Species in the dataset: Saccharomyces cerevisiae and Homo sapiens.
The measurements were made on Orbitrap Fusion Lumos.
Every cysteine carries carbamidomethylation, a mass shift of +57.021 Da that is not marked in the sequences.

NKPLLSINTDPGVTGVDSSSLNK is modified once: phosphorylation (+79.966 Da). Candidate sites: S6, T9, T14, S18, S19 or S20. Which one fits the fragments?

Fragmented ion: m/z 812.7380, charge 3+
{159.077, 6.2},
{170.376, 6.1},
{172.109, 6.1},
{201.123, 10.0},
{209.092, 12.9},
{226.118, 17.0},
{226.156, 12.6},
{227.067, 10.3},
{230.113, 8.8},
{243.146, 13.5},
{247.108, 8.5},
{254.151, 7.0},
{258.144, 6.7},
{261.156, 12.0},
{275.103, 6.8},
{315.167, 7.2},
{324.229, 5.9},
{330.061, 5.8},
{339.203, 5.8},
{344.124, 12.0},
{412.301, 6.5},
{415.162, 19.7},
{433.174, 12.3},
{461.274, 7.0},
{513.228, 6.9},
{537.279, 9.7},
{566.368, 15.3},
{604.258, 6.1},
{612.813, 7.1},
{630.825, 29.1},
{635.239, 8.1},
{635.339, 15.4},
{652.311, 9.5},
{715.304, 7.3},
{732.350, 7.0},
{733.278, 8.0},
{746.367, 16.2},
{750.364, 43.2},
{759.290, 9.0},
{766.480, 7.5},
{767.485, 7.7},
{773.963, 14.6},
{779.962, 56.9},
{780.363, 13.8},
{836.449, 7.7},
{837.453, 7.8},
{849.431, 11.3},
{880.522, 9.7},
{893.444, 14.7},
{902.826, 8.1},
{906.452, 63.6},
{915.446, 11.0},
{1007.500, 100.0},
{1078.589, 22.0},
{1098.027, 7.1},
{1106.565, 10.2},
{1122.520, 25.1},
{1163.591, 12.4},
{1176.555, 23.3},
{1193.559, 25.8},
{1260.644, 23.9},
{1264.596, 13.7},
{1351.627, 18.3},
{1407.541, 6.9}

The peptide is NKPLLSINT[Phospho]DPGVTGVDSSSLNK, with the modification on T9. b7+ at 766.480 and b8+ at 880.522 will fit T9 but will not fit S6. There is a fit between y13++ at 630.825, y10+ at 1007.500 and y13+ at 1260.644 and T9, and none between y13++ at 630.825, y10+ at 1007.500 and y13+ at 1260.644 and T14. T9 fits y7+ at 750.364, y9+ at 906.452 and y10+ at 1007.500; the alternative, S18, fails to.

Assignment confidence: 90%
Competing matches: NKPLLS[Phospho]INTDPGVTGVDSSSLNK, probability 10%
Annotated peaks (first sequence):
  261.16 y2+
  461.27 y4+
  635.34 y6+
  750.36 y7+
  849.43 y8+
  906.45 y9+
  1007.50 y10+
  1106.57 y11+
  1163.59 y12+
  1260.64 y13+
  630.83 y13++
  243.15 b2+
  566.37 b5+
  766.48 b7+
  880.52 b8+
  1176.56 b10+
  732.35 y7-H2O+
  226.12 b2-NH3+
  1078.59 b10-H3PO4+
  159.08 internal-TG
  201.12 internal-LS
  226.16 internal-KP
  254.15 internal-PGV
  258.14 internal-GVT
  315.17 internal-SIN
  324.23 internal-PLL